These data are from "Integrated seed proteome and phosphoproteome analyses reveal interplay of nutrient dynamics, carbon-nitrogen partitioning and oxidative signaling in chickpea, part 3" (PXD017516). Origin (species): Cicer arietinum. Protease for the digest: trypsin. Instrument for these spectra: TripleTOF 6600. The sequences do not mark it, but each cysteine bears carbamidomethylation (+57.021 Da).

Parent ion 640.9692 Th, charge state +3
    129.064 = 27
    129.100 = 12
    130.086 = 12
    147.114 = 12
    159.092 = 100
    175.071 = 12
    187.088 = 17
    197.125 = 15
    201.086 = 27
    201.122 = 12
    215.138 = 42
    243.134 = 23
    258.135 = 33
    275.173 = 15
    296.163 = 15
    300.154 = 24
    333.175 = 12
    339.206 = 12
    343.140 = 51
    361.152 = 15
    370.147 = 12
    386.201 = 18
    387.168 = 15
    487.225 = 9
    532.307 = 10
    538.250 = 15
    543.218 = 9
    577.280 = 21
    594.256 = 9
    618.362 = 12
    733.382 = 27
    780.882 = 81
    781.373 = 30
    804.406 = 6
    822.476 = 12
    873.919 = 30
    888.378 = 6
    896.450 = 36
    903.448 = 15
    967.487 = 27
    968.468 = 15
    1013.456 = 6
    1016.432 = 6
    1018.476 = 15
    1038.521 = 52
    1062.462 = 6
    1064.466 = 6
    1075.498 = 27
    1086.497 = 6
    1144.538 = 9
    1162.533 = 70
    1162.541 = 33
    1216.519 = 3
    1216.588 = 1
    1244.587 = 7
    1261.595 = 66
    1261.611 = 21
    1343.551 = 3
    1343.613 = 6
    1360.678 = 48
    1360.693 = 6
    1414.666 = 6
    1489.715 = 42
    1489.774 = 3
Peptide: SSWAEVVSGDQQDKEQK
Certainty: confident
Lower-ranked matches: n/a
Modifications: none | Molecular formula: C80H125N23O32 | Mass error: -0.2 ppm | Matched intensity: 55% | Bonds covered: 12 of 16 | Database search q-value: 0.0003 | Taxon: Cicer arietinum | Neutral mass: 1919.886 Da | Residues whose order the peaks leave open: Q11-D13, K14-E15
Assignments:
m/z 130.09: y1-NH3
m/z 147.11: y1
m/z 159.09: immonium W
m/z 175.07: b2
m/z 201.09: int. AE
m/z 275.17: y2
m/z 300.15: int. AEV
m/z 343.14: b3-H2O
m/z 361.15: b3
m/z 386.20: y3-H2O
m/z 387.17: int. WAE
m/z 532.31: y4
m/z 538.25: y9^2
m/z 543.22: b5-H2O
m/z 780.88: y14^2
m/z 873.92: y15^2
m/z 903.45: y7
m/z 1018.48: y8
m/z 1075.50: y9
m/z 1144.54: y10-H2O
m/z 1162.53: y10
m/z 1244.59: y11-NH3
m/z 1261.60: y11
m/z 1360.68: y12
m/z 1489.72: y13